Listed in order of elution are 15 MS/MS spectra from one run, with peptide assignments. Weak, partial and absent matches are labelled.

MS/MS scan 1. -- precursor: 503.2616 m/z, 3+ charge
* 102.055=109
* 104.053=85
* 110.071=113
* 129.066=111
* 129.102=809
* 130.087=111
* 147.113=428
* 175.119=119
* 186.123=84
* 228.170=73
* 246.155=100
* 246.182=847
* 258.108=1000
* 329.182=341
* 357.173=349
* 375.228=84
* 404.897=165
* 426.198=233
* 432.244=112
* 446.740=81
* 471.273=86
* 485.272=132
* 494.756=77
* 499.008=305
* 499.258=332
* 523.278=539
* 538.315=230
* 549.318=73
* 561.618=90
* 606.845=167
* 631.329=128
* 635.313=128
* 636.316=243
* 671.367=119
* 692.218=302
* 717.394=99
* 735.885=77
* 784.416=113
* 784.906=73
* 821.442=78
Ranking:
- AHEHSKTPC(+71.04)SVIK (outside chance)
Assignments: y1 147.11 | y6 717.39 | y1-H2O 129.10 | y1-NH3 130.09 | immonium E 102.06 | immonium H 110.07

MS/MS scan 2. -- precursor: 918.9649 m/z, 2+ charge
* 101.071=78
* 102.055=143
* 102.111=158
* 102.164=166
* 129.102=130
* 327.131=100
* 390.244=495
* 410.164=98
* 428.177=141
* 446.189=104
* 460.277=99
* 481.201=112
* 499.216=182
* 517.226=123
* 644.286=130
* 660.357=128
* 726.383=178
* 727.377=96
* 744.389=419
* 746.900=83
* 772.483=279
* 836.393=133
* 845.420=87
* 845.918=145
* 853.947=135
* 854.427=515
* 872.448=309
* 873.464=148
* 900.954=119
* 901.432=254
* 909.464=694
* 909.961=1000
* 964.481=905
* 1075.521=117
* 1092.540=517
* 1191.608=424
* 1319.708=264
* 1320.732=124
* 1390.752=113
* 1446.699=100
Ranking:
- ESQTAKVQPYQADSRK isolated at M+1 (secure)
Mods: none
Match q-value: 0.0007
Assignments: y3 390.24 | y8 964.48 | y9 1092.54 | y10 1191.61 | y11 1319.71 | y11²⁺ 660.36 | y12 1390.75 | y15²⁺ 853.95 | b4 446.19 | b5 517.23 | b7 744.39 | b8 872.45 | b13 1446.70 | b15²⁺ 845.42 | y1-H2O 129.10 | y9-NH3 1075.52 | b3-H2O 327.13 | b4-H2O 428.18 | b5-H2O 499.22 | b7-H2O 726.38 | b8-H2O 854.43 | b15-H2O²⁺ 836.39 | a1 102.06 | precursor-H2O²⁺ 909.46 | precursor-NH3²⁺ 909.96 | immonium Q 101.07 | b15²⁺+i 845.92

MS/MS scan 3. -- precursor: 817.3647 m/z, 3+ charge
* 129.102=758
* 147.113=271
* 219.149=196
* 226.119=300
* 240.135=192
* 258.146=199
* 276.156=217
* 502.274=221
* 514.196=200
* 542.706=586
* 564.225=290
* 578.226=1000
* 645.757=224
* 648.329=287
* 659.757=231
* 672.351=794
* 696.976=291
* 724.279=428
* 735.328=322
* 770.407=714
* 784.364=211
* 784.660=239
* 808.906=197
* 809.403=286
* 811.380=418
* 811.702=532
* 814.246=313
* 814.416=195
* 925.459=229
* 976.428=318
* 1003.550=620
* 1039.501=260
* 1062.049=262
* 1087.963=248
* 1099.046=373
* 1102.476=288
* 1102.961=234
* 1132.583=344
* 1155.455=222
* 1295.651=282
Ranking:
- VFDHCC(+71.04)HNGAYEGSGVKEAVEK (outside chance)
Assignments: y1 147.11 | y2 276.16 | y10 1003.55 | y10²⁺ 502.27 | y11 1132.58 | y12 1295.65 | y12²⁺ 648.33 | y18²⁺ 976.43 | y19³⁺ 696.98 | y20²⁺ 1102.48 | b8²⁺ 514.20 | b9²⁺ 542.71 | b10 1155.46 | b10²⁺ 578.23 | b11²⁺ 659.76 | b12²⁺ 724.28 | b20²⁺ 1087.96 | y1-H2O 129.10 | y2-H2O 258.15 | a2 219.15 | precursor-NH3³⁺ 811.70

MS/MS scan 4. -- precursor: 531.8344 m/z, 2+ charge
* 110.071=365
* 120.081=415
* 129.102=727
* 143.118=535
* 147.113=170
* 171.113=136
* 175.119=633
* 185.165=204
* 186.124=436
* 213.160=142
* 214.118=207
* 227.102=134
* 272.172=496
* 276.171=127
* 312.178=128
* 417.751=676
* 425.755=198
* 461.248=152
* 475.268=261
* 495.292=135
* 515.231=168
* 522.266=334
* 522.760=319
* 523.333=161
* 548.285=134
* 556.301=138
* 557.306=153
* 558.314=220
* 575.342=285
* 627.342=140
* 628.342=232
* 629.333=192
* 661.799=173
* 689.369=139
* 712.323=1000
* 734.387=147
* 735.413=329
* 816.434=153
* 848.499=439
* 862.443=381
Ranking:
- LVFKPFRR (outside chance)
Assignments: y1 175.12 | y4 575.34 | y6²⁺ 425.76 | b2 213.16 | y4-NH3 558.31 | a2 185.17 | immonium F 120.08

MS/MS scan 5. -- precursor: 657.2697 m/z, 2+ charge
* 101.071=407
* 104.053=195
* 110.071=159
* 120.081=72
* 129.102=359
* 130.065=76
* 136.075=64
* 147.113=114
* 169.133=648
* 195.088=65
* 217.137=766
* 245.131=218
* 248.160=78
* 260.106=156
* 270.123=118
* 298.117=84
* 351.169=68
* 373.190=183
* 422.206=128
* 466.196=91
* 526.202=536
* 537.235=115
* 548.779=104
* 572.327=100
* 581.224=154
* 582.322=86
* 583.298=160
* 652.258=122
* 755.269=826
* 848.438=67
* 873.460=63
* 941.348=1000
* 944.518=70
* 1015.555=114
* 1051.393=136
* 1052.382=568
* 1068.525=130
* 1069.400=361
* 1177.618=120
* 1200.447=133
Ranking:
- LMQWCDDC(+71.04)TK (favoured)
Assignments: y1 147.11 | y2 248.16 | y3 422.21 | y4 537.24 | y5 652.26 | y6 755.27 | y7 941.35 | y8 1069.40 | y9 1200.45 | b2 245.13 | b3 373.19 | y1-H2O 129.10 | y8-H2O 1051.39 | y8-NH3 1052.38 | y8-H2O²⁺ 526.20 | a2 217.14 | MQ internal 260.11 | immonium Q 101.07 | immonium M 104.05

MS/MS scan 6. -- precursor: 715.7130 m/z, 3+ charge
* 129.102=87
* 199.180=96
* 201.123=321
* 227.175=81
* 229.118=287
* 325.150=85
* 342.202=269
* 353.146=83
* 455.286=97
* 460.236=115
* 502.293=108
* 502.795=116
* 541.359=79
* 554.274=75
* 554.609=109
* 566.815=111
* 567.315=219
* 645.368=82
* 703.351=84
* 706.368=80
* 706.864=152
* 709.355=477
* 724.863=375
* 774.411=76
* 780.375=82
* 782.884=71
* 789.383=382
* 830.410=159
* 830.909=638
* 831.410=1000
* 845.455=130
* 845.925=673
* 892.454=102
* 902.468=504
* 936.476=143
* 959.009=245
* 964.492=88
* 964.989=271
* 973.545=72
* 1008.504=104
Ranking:
- DIIILEC(+71.04)TEAKAEGKPTSR (favoured)
Assignments: y6 645.37 | y7 774.41 | y8 845.46 | y9 973.55 | y13²⁺ 724.86 | y14²⁺ 789.38 | y15²⁺ 845.93 | y16²⁺ 902.47 | y17²⁺ 959.01 | b2 229.12 | b3 342.20 | b4 455.29 | y14-H2O²⁺ 780.38 | a2 201.12 | II-CO internal 199.18 | II internal 227.18

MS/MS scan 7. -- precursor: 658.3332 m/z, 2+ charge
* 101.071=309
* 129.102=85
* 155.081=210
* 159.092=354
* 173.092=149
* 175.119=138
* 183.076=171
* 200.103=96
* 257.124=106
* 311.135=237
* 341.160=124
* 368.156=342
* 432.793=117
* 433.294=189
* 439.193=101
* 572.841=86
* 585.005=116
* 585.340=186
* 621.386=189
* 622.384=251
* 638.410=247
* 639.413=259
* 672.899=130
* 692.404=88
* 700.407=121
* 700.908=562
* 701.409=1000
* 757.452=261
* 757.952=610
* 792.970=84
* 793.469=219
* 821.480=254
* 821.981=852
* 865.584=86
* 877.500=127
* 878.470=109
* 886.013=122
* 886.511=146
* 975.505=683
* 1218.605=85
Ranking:
- PGWPTTWFAPR (uncertain)
Assignments: y1 175.12 | y8 975.51 | y10 1218.61 | b2 155.08 | b3 341.16 | immonium W 159.09

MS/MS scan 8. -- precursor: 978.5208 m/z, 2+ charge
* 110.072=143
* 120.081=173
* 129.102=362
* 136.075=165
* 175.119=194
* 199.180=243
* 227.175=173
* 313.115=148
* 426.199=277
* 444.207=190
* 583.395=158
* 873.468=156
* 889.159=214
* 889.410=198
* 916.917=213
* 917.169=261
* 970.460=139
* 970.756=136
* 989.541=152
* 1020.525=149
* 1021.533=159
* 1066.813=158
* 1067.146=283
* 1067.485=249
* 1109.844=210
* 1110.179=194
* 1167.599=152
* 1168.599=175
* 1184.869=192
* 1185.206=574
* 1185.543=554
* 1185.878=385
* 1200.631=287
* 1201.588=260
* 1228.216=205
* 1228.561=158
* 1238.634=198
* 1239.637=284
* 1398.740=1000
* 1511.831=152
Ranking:
- GDASILPTPNPEQISLFR isolated at M+1 (probable)
Mods: none
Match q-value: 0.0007
Assignments: y1 175.12 | y8 989.54 | y10 1200.63 | y12 1398.74 | y13 1511.83 | b5 444.21 | b4-H2O 313.12 | b5-H2O 426.20 | immonium F 120.08

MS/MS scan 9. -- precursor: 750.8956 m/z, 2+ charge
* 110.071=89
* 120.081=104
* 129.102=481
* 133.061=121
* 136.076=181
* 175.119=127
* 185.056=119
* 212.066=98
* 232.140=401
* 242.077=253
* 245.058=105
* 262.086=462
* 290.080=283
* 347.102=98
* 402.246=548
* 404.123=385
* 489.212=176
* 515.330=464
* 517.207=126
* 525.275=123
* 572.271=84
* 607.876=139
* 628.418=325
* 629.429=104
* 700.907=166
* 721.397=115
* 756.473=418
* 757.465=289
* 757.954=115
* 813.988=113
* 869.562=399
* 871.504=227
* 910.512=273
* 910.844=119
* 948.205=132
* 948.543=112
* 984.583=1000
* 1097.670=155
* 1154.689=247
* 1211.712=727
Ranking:
- DC(+71.04)GGIDLQILGIGR (favoured)
Assignments: y1 175.12 | y2 232.14 | y4 402.25 | y5 515.33 | y6 628.42 | y7 756.47 | y8 869.56 | y9 984.58 | y10 1097.67 | y11 1154.69 | y12 1211.71 | b2 290.08 | b3 347.10 | b4 404.12 | b5 517.21 | a2 262.09 | a5 489.21

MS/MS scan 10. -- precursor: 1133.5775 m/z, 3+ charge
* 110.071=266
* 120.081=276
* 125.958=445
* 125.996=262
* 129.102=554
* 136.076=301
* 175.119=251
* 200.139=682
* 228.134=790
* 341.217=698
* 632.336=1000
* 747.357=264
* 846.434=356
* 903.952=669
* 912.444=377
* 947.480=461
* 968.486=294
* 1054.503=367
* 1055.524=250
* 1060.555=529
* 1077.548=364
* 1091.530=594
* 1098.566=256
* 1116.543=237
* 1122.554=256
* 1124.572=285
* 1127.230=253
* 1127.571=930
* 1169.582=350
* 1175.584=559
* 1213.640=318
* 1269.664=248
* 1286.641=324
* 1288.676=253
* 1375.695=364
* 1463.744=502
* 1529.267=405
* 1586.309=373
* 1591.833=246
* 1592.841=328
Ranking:
- NLIMNFQGLRFEKPGNYSIDLTVDGELASR isolated at M+1 (probable)
Mods: none
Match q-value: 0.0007
Assignments: y1 175.12 | y6 632.34 | y7 747.36 | y8 846.43 | y9 947.48 | y10 1060.56 | y11 1175.58 | y12 1288.68 | y13 1375.70 | y17²⁺ 903.95 | y27²⁺ 1529.27 | b2 228.13 | b3 341.22 | b12 1463.74 | b13 1591.83 | b18²⁺ 1055.52 | b20²⁺ 1169.58 | a2 200.14 | precursor-H2O³⁺ 1127.23 | precursor-NH3³⁺ 1127.57 | immonium F 120.08 | immonium Y 136.08 | b13+i 1592.84

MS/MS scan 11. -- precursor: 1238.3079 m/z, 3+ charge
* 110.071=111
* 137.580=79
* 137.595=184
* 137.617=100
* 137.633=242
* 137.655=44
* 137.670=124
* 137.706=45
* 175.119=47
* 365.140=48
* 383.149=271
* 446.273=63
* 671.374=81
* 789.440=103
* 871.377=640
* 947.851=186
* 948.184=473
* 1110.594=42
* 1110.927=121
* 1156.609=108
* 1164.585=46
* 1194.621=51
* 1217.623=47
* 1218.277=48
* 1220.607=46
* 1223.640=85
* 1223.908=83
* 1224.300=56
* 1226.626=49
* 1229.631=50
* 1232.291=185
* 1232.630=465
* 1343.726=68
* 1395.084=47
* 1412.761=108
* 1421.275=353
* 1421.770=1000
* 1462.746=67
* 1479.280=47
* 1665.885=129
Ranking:
- MNHPYLDPSFLVSWSRLTPEAIRPDITEAISR isolated at M+1 (outside chance)
- MNHPYLDPSFLVSWSR(+0.98)LTPEAIRPDITEAISR (outside chance)
The 1 Da shift has two readings: isotope or deamidation.
Assignments, assuming the first: y1 175.12 | y4 446.27 | y7 789.44 | y12²⁺ 671.37 | y25²⁺ 1421.28 | y29³⁺ 1110.59 | b3 383.15 | b7 871.38 | y25-NH3²⁺ 1412.76 | b3-H2O 365.14 | precursor-NH3³⁺ 1232.29 | immonium H 110.07 | y29³⁺+i 1110.93 | precursor-NH3³⁺+i 1232.63 | y25²⁺+i 1421.77

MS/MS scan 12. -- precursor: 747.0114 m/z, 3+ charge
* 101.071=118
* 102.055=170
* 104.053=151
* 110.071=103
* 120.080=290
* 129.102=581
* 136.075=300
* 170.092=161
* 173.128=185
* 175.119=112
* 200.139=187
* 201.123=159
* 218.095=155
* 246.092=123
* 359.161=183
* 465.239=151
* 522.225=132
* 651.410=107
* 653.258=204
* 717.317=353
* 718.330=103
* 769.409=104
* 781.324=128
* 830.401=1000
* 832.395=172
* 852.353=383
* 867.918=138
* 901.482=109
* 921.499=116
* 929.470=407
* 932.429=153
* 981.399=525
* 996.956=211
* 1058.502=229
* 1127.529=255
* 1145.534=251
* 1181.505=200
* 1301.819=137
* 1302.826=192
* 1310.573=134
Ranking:
- (+26.02)-CRTQMALVESIEAQMDEMK (outside chance)
Assignments: y4 522.23 | y5 653.26 | y6 781.32 | y7 852.35 | y8 981.40 | y10 1181.51 | y11 1310.57 | b6 717.32 | b6²⁺ 359.16 | b7 830.40 | b8 929.47 | b8²⁺ 465.24 | b9 1058.50 | b10 1145.53 | y1-H2O 129.10 | b10-H2O 1127.53 | SI-CO internal 173.13 | SI internal 201.12 | immonium Q 101.07 | immonium E 102.06 | immonium M 104.05

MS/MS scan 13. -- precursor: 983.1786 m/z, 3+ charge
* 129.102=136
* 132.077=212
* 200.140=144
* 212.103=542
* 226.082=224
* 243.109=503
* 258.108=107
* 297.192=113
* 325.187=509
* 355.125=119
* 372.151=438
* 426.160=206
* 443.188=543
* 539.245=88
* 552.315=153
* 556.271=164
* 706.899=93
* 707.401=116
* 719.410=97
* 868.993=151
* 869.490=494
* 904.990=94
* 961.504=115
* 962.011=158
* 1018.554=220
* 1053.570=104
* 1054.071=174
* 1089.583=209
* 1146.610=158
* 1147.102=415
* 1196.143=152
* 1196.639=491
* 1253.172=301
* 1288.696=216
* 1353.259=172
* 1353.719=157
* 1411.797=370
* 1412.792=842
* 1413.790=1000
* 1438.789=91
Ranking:
- NQEAIVDAALNGLEATDN(+0.98)FKLMQSLIK (uncertain)
- NQEAIVDAALN(+0.98)GLEATDNFKLMQSLIK (outside chance)
- NQEAIVDAALNGLEATDNFKLMQ(+0.98)SLIK (outside chance)
Positional isomers that this scan does not fully resolve.
Assignments, assuming the first: y6 719.41 | y12 1438.79 | y16²⁺ 904.99 | y17²⁺ 962.01 | y18²⁺ 1018.55 | y19²⁺ 1054.07 | y20²⁺ 1089.58 | y21²⁺ 1147.10 | y22²⁺ 1196.64 | y23²⁺ 1253.17 | y24²⁺ 1288.70 | b2 243.11 | b3 372.15 | b4 443.19 | b5 556.27 | y1-H2O 129.10 | b2-NH3 226.08 | b3-NH3 355.13 | b4-NH3 426.16 | b5-NH3 539.25

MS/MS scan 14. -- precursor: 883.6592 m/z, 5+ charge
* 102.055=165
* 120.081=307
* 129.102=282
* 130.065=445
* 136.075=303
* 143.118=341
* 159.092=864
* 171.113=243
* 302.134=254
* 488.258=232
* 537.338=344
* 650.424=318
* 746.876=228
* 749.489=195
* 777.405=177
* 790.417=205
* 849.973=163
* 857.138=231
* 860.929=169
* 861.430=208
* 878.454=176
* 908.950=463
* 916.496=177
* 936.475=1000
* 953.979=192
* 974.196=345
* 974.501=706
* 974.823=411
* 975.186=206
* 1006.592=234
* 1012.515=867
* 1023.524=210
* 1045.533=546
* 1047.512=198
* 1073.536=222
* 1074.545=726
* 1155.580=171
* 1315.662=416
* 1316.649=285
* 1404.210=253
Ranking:
- GLGPVLIVAEGWSVDLPAEVHKTLDERTDPGWPTTWFAPR isolated at M+1 (probable)
Mods: none
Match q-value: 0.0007
Assignments: y6 777.41 | y7 878.45 | y8²⁺ 488.26 | y11 1315.66 | y15²⁺ 908.95 | y18²⁺ 1073.54 | y24²⁺ 1404.21 | y24³⁺ 936.48 | y26³⁺ 1012.52 | y27³⁺ 1045.53 | y28³⁺ 1074.55 | y30³⁺ 1155.58 | b2 171.11 | b6 537.34 | b7 650.42 | b8 749.49 | b11 1006.59 | y7-NH3 861.43 | a2 143.12 | SVD internal 302.13 | immonium E 102.06 | immonium F 120.08 | immonium W 159.09

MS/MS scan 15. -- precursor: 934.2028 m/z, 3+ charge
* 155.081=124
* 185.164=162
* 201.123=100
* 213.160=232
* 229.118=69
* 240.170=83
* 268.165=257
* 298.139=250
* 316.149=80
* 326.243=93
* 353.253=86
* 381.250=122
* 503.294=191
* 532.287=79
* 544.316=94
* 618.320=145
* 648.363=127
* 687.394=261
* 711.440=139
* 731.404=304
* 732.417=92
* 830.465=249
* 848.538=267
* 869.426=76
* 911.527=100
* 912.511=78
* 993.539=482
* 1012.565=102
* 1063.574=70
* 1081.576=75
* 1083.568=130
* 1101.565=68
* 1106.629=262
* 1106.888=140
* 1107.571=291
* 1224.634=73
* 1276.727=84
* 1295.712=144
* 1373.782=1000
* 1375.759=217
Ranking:
- IVLATNVAETSLTIPGIIYVIDSGLAR isolated at M+1 (secure)
Mods: none
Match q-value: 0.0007
Assignments: y5 503.29 | y6 618.32 | y7 731.40 | y8 830.47 | y9 993.54 | y10 1106.63 | y12 1276.73 | y13 1373.78 | y13²⁺ 687.39 | b2 213.16 | b3 326.24 | b7 711.44 | b9 911.53 | b10 1012.57 | b11-H2O 1081.58 | b13-H2O 1295.71 | a2 185.16 | PG internal 155.08 | SL internal 201.12 | ID internal 229.12 | IPG internal 268.17 | IDS-H2O internal 298.14 | IDS internal 316.15 | IPGI internal 381.25 | PGIIY internal 544.32

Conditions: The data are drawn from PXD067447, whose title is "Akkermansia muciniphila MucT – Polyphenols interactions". The sample analysed here came from Akkermansia muciniphila ATCC BAA-835. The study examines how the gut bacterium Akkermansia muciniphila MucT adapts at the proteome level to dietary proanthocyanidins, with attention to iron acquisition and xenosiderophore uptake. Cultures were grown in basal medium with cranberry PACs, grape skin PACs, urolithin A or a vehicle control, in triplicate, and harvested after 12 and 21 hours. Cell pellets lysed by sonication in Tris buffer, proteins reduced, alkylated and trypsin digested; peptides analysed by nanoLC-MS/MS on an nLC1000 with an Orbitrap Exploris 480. The sample: strain: MucT (ATCC BAA-835); material: cells; medium: basal medium; treatment: vehicle control; time: 21 h. Digestion enzyme: trypsin. The instrument was Orbitrap Exploris 480, and the fragmentation method was HCD.